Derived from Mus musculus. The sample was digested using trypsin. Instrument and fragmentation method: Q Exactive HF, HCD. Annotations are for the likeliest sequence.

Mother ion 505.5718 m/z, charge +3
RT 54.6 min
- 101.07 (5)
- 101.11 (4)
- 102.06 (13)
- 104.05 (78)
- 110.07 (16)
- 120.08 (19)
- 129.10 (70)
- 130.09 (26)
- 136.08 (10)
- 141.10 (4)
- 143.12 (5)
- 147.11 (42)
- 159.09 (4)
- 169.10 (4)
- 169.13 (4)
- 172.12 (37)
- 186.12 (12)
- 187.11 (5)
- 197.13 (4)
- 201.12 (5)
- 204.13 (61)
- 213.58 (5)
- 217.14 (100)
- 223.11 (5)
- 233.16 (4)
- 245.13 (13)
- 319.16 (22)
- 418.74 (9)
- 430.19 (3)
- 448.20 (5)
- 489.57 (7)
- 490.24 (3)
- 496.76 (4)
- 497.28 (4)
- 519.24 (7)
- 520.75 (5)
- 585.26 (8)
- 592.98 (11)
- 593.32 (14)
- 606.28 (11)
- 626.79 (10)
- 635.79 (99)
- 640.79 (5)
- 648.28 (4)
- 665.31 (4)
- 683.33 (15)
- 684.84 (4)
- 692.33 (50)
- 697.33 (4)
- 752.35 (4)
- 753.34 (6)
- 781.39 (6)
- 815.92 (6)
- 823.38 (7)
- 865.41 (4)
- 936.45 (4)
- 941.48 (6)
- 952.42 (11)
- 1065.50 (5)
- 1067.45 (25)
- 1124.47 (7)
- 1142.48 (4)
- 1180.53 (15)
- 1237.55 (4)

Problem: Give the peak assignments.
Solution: 101.11 -> immonium K, 102.06 -> immonium E, 104.05 -> immonium M, 120.08 -> immonium F, 129.10 -> y1-H2O, 130.09 -> y1-NH3, 147.11 -> y1, 186.12 -> y2-H2O, 187.11 -> y2-NH3, 204.13 -> y2, 217.14 -> a2, 245.13 -> b2, 319.16 -> y3, 430.19 -> y4-H2O, 448.20 -> y4, 519.24 -> y5, 520.75 -> y9++, 585.26 -> y10++, 606.28 -> y6, 626.79 -> y11-H2O++, 635.79 -> y11++, 683.33 -> y12-H2O++, 692.33 -> y12++, 753.34 -> y7

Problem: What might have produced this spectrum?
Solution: MLTERMFSAEN[+0.9840]GK 99%